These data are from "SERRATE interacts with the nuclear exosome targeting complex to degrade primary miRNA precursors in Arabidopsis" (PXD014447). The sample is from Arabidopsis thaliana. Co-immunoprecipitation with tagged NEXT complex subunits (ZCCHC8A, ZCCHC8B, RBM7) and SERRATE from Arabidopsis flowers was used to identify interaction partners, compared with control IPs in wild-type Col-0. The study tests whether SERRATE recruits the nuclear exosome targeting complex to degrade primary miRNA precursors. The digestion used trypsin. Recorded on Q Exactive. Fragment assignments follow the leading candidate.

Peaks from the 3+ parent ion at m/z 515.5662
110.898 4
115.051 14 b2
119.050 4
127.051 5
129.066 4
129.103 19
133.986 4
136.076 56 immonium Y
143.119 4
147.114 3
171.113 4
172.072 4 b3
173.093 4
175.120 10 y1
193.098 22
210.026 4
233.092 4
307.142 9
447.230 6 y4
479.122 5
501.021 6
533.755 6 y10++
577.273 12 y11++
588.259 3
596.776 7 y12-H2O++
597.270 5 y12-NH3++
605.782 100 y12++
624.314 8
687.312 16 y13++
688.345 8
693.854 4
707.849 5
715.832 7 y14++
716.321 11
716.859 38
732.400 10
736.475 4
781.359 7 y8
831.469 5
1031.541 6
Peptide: GGGYGSERGGGYGSQR, 99%
Chemical formula: C62H93N23O24 | Calculated monoisotopic mass: 1543.6764 Da | Backbone bonds with an ion: 8 of 15 | Observed mass: 1543.677 Da